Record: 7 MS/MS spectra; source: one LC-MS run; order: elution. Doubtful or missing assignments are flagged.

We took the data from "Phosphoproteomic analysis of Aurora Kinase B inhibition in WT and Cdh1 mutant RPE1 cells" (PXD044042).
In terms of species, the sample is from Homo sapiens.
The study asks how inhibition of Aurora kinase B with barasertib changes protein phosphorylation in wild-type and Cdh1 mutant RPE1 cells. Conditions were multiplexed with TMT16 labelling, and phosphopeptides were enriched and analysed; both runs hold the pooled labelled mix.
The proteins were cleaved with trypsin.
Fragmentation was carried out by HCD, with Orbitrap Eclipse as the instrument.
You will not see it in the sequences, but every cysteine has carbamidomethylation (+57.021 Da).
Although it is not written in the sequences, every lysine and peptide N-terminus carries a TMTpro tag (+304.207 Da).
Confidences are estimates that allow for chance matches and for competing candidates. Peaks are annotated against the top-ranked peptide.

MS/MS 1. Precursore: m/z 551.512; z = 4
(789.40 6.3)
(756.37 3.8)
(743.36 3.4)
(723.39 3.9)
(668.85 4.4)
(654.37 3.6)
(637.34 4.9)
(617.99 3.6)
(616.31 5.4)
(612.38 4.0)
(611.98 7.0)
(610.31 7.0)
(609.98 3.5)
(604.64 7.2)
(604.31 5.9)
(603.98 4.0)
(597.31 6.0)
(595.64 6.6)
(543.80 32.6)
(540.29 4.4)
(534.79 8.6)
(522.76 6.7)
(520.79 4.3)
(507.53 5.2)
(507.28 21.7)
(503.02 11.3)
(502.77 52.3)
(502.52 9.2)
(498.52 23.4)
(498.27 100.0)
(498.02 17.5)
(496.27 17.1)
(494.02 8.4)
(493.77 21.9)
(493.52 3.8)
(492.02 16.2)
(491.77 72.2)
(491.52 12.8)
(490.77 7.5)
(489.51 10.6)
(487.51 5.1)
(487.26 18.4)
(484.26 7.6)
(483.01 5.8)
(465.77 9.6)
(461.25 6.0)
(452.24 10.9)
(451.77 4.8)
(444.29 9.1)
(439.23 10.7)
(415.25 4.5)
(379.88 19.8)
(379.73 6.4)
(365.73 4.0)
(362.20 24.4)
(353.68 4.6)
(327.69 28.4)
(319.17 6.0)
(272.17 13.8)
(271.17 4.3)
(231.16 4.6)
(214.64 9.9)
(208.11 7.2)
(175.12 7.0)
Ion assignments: 175.12 y1; 214.64 y3^2; 231.16 b1^2; 271.17 b2-NH3^2; 272.17 y2; 319.17 y5-NH3^2; 327.69 y5^2; 362.20 y6-H3PO4^2; 379.73 b4^2; 415.25 b5^2; 461.25 y8-H3PO4^2; 465.77 b6^2; 540.29 y4-NH3; 543.80 b8-H3PO4^2; 612.38 b3-NH3; 637.34 y5-NH3; 654.37 y5; 723.39 y6-H3PO4
Interpretation: RPAEATSS[Phospho]PTS[Phospho]PERPR, probability 80%; RPAEATS[Phospho]SPTS[Phospho]PERPR, probability 15%
The doubt is over which residue is modified.

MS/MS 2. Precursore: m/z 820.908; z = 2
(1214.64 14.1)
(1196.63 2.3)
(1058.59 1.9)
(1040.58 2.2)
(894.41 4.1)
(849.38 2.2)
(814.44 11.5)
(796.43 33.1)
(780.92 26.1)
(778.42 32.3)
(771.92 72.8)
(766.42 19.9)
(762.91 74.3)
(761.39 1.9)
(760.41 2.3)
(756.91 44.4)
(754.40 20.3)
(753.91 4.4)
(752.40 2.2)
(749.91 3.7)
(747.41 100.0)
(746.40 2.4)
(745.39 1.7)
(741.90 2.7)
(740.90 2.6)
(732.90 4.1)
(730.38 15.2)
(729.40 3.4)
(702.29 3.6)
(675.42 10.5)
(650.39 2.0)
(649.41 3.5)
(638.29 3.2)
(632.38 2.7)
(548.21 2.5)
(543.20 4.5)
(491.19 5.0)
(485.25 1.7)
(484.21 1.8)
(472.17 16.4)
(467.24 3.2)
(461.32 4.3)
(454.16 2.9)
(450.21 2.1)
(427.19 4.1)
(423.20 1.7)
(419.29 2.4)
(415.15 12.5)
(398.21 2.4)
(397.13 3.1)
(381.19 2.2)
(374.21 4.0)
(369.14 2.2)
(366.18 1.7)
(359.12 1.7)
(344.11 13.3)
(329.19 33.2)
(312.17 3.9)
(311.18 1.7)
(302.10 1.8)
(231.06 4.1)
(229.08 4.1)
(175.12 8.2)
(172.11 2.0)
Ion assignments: 175.12 y1; 311.18 y3-H2O; 312.17 y3-NH3; 329.19 y3; 398.21 y4-H3PO4; 461.32 b1; 485.25 y5-H3PO4; 632.38 b3; 729.40 b4-H2O; 730.38 b4-NH3; 747.41 b4; 771.92 precursor-H3PO4^2; 796.43 y8-H3PO4; 894.41 y8; 1040.58 b7-H2O; 1058.59 b7; 1214.64 b9-H3PO4
Interpretation: RGNDPLTSS[Phospho]PGR, probability 95%
Calculated mass: 1639.8004 Da; Matched intensity: 44%

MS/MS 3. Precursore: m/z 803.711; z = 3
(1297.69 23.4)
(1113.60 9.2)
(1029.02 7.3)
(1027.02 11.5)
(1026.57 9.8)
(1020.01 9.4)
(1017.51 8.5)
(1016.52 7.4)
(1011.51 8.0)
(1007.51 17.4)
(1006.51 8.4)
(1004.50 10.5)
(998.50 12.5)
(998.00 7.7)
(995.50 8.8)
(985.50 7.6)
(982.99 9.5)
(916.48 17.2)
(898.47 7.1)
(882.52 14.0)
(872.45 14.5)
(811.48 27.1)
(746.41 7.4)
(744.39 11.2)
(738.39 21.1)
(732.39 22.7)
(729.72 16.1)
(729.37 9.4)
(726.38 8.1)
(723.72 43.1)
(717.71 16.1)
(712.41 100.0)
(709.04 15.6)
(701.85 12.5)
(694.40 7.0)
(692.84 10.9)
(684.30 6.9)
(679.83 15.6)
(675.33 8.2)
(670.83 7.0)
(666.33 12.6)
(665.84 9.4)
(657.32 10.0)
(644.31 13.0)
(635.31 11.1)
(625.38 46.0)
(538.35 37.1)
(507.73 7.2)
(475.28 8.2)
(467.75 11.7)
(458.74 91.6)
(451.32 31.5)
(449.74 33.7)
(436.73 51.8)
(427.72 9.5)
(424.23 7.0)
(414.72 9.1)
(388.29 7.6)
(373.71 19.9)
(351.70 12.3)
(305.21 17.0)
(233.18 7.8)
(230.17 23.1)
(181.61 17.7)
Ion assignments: 305.21 intact tag; 373.71 b4-H3PO4^2; 424.23 b5-H3PO4^2; 451.32 y1; 475.28 b2-H3PO4; 507.73 b6-H3PO4^2; 538.35 y2; 625.38 y3; 694.40 y4-H2O; 712.41 y4; 746.41 b4-H3PO4; 811.48 y5; 882.52 y6; 1026.57 y8; 1113.60 y9; 1297.69 y11
Interpretation: TS[Phospho]RDTS[Phospho]PSSGSAVSSSK, probability 60%; T[Phospho]SRDTS[Phospho]PSSGSAVSSSK, probability 35%
The doubt is over which residue is modified.

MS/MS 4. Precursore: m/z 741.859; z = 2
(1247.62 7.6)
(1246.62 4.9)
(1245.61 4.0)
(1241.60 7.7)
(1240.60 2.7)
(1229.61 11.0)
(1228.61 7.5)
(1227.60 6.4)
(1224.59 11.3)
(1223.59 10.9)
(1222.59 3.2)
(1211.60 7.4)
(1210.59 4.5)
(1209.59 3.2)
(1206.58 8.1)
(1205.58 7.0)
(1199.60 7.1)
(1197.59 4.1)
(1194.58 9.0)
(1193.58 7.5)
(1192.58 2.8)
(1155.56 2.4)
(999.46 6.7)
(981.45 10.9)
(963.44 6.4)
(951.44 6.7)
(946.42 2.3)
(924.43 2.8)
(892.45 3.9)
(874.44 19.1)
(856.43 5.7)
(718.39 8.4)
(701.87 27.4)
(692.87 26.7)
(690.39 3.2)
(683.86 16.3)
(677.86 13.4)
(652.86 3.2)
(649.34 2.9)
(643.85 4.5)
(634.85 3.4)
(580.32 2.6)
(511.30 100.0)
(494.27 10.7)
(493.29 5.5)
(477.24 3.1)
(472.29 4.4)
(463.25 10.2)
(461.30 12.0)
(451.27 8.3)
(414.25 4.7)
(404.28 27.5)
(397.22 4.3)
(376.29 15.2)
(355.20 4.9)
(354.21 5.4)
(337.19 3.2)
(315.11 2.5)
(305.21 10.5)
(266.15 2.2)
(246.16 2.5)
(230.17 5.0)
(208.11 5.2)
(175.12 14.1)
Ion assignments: 175.12 y1; 246.16 y2; 266.15 internal PPA; 305.21 intact tag; 315.11 internal GPC; 337.19 internal PPAA; 376.29 a1; 397.22 y4-NH3; 404.28 b1; 414.25 y4; 461.30 b2; 494.27 y5-NH3; 511.30 y5; 580.32 y6-H3PO4; 690.39 a4; 692.87 precursor-H3PO4^2; 718.39 b4; 874.44 b6-H3PO4; 924.43 y9-H3PO4; 981.45 y10-H3PO4
Interpretation: VGPCSS[Phospho]PPAAR, probability 98%
Calculated mass: 1481.7023 Da; Matched intensity: 49%

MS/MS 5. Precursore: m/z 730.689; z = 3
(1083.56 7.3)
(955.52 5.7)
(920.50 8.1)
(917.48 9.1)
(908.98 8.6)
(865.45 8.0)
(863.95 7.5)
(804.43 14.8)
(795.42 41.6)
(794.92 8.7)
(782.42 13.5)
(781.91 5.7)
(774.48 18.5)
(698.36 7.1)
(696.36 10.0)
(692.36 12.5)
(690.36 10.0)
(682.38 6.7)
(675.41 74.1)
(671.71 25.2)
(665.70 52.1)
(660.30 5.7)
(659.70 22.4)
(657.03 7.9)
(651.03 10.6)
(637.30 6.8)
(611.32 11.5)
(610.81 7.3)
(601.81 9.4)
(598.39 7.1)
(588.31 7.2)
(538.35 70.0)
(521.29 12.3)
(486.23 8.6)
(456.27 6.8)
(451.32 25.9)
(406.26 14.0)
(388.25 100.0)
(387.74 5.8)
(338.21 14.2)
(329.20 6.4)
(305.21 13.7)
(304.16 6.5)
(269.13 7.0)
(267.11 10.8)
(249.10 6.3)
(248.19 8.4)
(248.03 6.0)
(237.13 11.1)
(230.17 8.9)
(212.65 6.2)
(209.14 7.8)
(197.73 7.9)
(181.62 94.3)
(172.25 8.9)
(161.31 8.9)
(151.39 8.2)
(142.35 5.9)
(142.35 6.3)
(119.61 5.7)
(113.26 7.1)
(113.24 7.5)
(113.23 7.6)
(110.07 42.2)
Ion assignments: 110.07 immonium H; 305.21 intact tag; 329.20 y3-H2O^2; 338.21 y3^2; 387.74 y4^2; 451.32 y1; 456.27 y5^2; 486.23 b1; 538.35 y2; 598.39 b3-H3PO4; 675.41 y3; 696.36 b3; 774.48 y4
Interpretation: T[Phospho]PLTS[Phospho]ADEHVHSK, probability 55%; T[Phospho]PLT[Phospho]SADEHVHSK, probability 45%
The doubt is over which residue is modified.

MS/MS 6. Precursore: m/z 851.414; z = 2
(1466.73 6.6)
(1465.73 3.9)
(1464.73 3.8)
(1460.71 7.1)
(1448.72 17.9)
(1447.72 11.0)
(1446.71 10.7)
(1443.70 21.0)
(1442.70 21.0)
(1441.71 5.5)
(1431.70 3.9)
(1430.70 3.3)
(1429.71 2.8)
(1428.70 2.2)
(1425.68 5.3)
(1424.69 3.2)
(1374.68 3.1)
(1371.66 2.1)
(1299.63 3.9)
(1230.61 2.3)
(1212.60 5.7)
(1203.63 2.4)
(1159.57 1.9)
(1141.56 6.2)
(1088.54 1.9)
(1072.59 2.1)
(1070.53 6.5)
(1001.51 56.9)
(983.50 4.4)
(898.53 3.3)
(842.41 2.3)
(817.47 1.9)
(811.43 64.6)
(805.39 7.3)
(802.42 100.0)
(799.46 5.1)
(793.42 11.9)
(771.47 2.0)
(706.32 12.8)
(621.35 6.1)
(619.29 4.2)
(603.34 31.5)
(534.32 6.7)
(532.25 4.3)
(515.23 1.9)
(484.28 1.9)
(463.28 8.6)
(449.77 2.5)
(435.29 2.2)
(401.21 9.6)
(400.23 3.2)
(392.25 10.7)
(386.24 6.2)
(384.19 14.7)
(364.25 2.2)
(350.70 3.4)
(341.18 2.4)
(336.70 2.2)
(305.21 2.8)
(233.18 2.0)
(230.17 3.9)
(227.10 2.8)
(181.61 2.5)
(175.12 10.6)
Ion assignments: 175.12 y1; 227.10 internal PE; 305.21 intact tag; 364.25 a1; 384.19 y3-NH3; 392.25 b1; 401.21 y3; 435.29 a2; 463.28 b2; 515.23 y4-NH3; 532.25 y4; 534.32 b3; 603.34 b4-H3PO4; 619.29 y5; 706.32 y6; 799.46 b6-H3PO4; 802.42 precursor-H3PO4^2; 805.39 y7; 842.41 precursor-H2O^2; 898.53 b7-H3PO4; 983.50 y9-H2O; 1001.51 y9; 1070.53 y10-H3PO4; 1072.59 b9-H3PO4; 1141.56 y11-H3PO4; 1203.63 b10-H3PO4; 1212.60 y12-H3PO4
Interpretation: SAAS[Phospho]PVVSSMPER, probability 99%
Calculated mass: 1700.8129 Da; Matched intensity: 56%

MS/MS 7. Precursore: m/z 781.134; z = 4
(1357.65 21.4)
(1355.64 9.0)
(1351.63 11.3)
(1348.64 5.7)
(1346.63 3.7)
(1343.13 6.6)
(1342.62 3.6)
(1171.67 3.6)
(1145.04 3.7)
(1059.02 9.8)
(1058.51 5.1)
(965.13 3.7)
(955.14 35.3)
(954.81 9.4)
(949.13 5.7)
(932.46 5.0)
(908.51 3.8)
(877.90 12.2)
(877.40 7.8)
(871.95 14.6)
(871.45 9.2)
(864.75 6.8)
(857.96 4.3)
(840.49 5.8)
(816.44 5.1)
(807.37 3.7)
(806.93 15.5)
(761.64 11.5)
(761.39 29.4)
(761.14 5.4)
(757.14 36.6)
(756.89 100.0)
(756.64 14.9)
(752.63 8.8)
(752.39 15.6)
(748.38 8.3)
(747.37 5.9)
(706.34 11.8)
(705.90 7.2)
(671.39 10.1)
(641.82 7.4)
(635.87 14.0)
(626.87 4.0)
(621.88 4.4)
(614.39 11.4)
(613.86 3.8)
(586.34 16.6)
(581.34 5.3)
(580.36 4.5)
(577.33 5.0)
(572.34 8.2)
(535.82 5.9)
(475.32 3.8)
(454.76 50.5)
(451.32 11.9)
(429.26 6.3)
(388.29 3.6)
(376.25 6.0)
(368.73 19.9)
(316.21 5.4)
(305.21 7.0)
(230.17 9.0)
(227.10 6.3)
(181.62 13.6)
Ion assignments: 305.21 intact tag; 316.21 b3^2; 368.73 y3^2; 376.25 b1; 429.26 b5^2; 451.32 y1; 454.76 y5^2; 475.32 b2; 535.82 b7^2; 577.33 b8-H2O^2; 580.36 y2; 586.34 b8^2; 614.39 b3-NH3; 626.87 b9-H2O^2; 635.87 b9^2; 641.82 y8^2; 671.39 b10^2; 705.90 b11-H3PO4^2; 706.34 y9^2; 756.64 precursor-H3PO4^4; 806.93 b13-H3PO4^2; 807.37 y11^2; 840.49 b5-NH3; 871.45 b14-H3PO4^2; 871.95 b14-H3PO4^2 isotope; 877.40 y13-H3PO4^2; 877.90 y13-H3PO4^2 isotope; 908.51 y5; 1058.51 b17-H3PO4^2; 1059.02 b17-H3PO4^2 isotope; 1171.67 b8
Interpretation: AVRPEVNTVAS[Phospho]SDEVCDGDREK, probability 98%
Calculated mass: 3120.5044 Da; Matched intensity: 43%